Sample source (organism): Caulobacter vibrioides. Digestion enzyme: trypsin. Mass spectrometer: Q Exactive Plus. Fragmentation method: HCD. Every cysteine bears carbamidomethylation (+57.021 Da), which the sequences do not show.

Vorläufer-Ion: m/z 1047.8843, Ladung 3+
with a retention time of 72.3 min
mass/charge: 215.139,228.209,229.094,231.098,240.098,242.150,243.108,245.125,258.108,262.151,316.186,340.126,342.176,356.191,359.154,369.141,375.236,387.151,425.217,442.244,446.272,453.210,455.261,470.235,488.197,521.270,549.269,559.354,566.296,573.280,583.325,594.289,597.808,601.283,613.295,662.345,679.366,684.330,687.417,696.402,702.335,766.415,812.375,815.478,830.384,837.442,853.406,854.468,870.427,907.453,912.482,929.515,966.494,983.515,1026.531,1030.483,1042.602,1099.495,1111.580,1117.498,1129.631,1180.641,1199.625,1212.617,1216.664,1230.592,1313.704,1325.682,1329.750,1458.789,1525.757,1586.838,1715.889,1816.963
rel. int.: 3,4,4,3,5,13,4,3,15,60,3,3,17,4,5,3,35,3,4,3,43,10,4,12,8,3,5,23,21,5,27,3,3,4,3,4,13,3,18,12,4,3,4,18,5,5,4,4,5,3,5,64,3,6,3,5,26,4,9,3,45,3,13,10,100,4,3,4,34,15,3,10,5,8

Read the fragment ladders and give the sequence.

For precursor m/z 1047.8843 and charge 3+: neutral mass 3140.631 Da.

y series, read from the C-terminus, beginning at water plus a proton (19.018):
y2 262.151: +243.133 = perhaps D + K, or R + S (order unknown)
y3 375.236: +113.085 = L/I
y4 446.272: +71.036 = A
y5 559.354: +113.082 = L/I
y6 687.417: +128.063 = Q
y7 815.478: +128.061 = Q
y8 929.515: +114.037 = N
y9 1042.602: +113.087 = L/I
y10 1129.631: +87.029 = S
y11 1216.664: +87.033 = S
y12 1329.750: +113.086 = L/I
y13 1458.789: +129.039 = E
y14 1586.838: +128.049 = Q
y15 1715.889: +129.051 = E
MH+ exceeds the last y ion by 1425.75, corresponding to residues not identified by this step

b ions read from the N-terminal end; the starting point is a proton (1.007):
b2 242.150: +241.143 = perhaps L/I + Q (order unknown)
b3 356.191: +114.041 = N
b4 470.235: +114.044 = N
b5 583.325: +113.090 = L/I
b6 696.402: +113.077 = L/I
b8 854.468: +158.066 = perhaps A + S, or G + T (order unknown)
b9 983.515: +129.047 = E
b(n) 1111.580: +128.065 = perhaps Q, or A + G (order unknown)
b(n) 1212.617: +101.037 = T

Joining the ladders at b 1212.617 and y 1715.889: 214.14 = perhaps L/I + T (order unknown)

These steps get as far as <241.143>NNLL<158.066>E<128.065>T<214.14>EQELSSLNQQLAL<243.133>, leaving the gaps open. L stands for leucine or isoleucine, which have the same mass.

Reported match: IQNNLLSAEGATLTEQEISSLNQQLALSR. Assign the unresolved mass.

241.143 Da is IQ, whose residues add up to 241.143.
158.066 Da is SA, whose residues add up to 158.069.
128.065 Da is GA, whose residues add up to 128.059.
214.14 Da is LT, whose residues add up to 214.132.
243.133 Da is SR, whose residues add up to 243.133.
The peptide's calculated mass is 3140.631 Da.

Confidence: 0.99
Ions assigned:
262.151  y2
375.236  y3
446.272  y4
559.354  y5
687.417  y6
815.478  y7
929.515  y8
1042.602  y9
1129.631  y10
1216.664  y11
1329.750  y12
1458.789  y13
1586.838  y14
1715.889  y15
1816.963  y16
242.150  b2
356.191  b3
470.235  b4
583.325  b5
696.402  b6
854.468  b8
983.515  b9
1111.580  b11
1212.617  b12
245.125  y2-17
912.482  y8-17
1199.625  y11-17
453.210  b4-17
566.296  b5-17
679.366  b6-17
766.415  b7-17
837.442  b8-17
966.494  b9-17
215.139  int(TL)
229.094  int(NN)
231.098  int(TE)
240.098  int(EQ-18)
243.108  int(QN)
258.108  int(EQ)
316.186  int(TLT)
342.176  int(NNL)
359.154  int(TEQ)
369.141  int(EQE-18)
387.151  int(EQE)
455.261  int(NNLL)
488.197  int(TEQE)